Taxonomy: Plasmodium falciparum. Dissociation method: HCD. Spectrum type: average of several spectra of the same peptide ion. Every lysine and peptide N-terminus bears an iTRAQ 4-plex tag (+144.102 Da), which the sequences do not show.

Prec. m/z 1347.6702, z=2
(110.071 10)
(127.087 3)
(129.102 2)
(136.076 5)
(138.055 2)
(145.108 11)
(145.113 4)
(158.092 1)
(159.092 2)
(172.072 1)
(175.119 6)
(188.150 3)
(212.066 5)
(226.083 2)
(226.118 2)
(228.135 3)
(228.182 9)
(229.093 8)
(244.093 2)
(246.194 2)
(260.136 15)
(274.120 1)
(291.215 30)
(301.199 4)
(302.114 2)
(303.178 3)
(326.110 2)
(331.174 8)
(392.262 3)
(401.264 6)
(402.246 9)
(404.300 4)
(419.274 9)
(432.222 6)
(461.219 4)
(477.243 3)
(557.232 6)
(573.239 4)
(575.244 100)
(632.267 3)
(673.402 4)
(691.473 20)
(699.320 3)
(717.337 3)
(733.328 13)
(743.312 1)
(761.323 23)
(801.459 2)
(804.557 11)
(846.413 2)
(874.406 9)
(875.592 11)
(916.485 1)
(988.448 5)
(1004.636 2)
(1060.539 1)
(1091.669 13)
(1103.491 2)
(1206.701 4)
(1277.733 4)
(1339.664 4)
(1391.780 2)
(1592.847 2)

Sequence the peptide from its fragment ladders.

The 2+ precursor at m/z 1347.6702 corresponds to a neutral mass of 2693.326 Da.

Beginning at water plus a proton (19.018), read the y ions from the C-terminus:
y1 291.215: +272.197 = K(+144.10)
y2 419.274: +128.059 = Q
y3 691.473: +272.199 = K(+144.10)
y4 804.557: +113.084 = L/I
y5 875.592: +71.035 = A
y6 1004.636: +129.044 = E
y7 1091.669: +87.033 = S
y8 1206.701: +115.032 = D
y9 1277.733: +71.032 = A
y10 1391.780: +114.047 = N
y12 1592.847: +201.067 = tentatively N + S, order unknown
Last y ion to whole peptide (MH+): 1101.49 = unidentified residues

Reading the b ions from the N-terminus, with a proton (1.007) as the start:
b1 260.136: +259.129 = D with the terminal +144.10
b2 331.174: +71.038 = A
b4 575.244: +244.070 = tentatively D + E, or M(+15.99) + P, order unknown
b5 761.323: +186.079 = W
b6 874.406: +113.083 = L/I
b7 988.448: +114.042 = N

From b 988.448, y 1592.847 and the neutral mass: 114.05 = N

Putting the steps together: DA<gap 244.070>WLNN<gap 201.067>NADSEALKQK. This is not a full sequence. L stands for leucine or isoleucine, which have the same mass.

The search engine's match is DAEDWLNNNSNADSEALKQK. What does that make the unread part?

ED accounts for the 244.070 gap (calc. 244.070).
NS accounts for the 201.067 gap (calc. 201.075).
Peptide mass: 2693.326 Da (calculated).

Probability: 0.99
Fragment assignments:
mz,ion
145.108,tag ion
159.092,Imm-W
228.135,internal LN
229.093,internal NN
260.136,b1
274.120,internal DW-CO
291.215,y1
302.114,internal DW
303.178,a2
331.174,b2
401.264,y2-H2O
402.246,y2-NH3
419.274,y2
432.222,a3
557.232,b4-H2O
575.244,b4
691.473,y3
733.328,a5
743.312,b5-H2O
761.323,b5
804.557,y4
846.413,a6
874.406,b6
875.592,y5
988.448,b7
1004.636,y6
1091.669,y7
1206.701,y8
1277.733,y9
1391.780,y10
1592.847,y12